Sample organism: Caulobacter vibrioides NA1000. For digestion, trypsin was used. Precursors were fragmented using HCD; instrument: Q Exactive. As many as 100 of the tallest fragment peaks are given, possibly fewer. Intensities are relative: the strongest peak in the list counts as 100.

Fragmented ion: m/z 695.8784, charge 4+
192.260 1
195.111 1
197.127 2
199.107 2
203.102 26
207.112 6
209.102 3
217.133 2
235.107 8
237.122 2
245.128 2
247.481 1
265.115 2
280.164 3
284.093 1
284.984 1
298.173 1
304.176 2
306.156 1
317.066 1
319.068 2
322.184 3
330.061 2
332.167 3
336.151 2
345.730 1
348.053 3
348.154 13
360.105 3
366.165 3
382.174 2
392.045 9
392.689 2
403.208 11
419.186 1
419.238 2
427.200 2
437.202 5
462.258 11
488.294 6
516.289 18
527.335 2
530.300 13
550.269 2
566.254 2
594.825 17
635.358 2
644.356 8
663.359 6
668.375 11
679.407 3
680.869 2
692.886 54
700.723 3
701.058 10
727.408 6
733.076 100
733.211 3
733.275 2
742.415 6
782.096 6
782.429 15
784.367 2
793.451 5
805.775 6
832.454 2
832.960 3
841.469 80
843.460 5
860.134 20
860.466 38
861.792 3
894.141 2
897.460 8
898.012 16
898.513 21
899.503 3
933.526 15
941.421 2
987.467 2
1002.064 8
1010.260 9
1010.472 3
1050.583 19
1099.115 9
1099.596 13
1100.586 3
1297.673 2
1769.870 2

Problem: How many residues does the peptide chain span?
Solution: The peptide has 26 residues.

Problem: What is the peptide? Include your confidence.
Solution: TTYAFPPHAIPTVPVEGSGALFPVRR
Probability correct: 0.99

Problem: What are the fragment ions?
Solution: 733.076 = y21^3, 841.469 = y16^2, 692.886 = y13^2, 860.466 = y24^3 iso1, 203.102 = b2, 898.513 = y8-NH3, 860.134 = y24^3, 1050.583 = y20^2, 516.289 = internal-PPHAI, 594.825 = y11^2, 898.012 = y17^2, 782.429 = y22^3 iso1, 933.526 = y18^2, 530.300 = y10^2, 348.154 = b3-H2O, 403.208 = internal-PPHA, 668.375 = y19^3, 462.258 = y13^3, 1099.115 = y21^2, 235.107 = internal-YA, 1002.064 = y19^2, 644.356 = y12^2, 207.112 = internal-YA-CO, 782.096 = y22^3, 742.415 = y14^2, 805.775 = y23^3, 437.202 = b4, 832.960 = y16-NH3^2, 322.184 = internal-HAI, 209.102 = internal-HA, 366.165 = b3, 700.723 = y20^3, 280.164 = internal-PTV-H2O, 237.122 = internal-TY-CO, 527.335 = y4, 832.454 = y16-H2O^2, 217.133 = internal-FP-CO, 197.127 = internal-VP, 382.174 = internal-YAF, 566.254 = b5-H2O, 419.238 = internal-PHAI, 336.151 = internal-TYA, 1297.673 = b12, 265.115 = internal-TY, 635.358 = y12-H2O^2, 245.128 = internal-FP, 199.107 = internal-PT, 419.186 = b4-H2O, 298.173 = internal-PTV, 306.156 = internal-PHA, 195.111 = internal-PP

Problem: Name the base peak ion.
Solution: m/z: 733.076 | Ion: y21^3 | Description: the last 21 residues (PPHAIPTVPVEGSGALFPVRR), charge 3+

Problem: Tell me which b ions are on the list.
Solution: b2, b3, b4 and b12.

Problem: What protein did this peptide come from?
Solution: Fumarylpyruvate hydrolase (CCNA_03682, A0A0H3CE09), residues 2 to 27.

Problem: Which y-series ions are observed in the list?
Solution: y4, y10, y11, y12, y13, y14, y16, y17, y18, y19, y20, y21, y22, y23 and y24.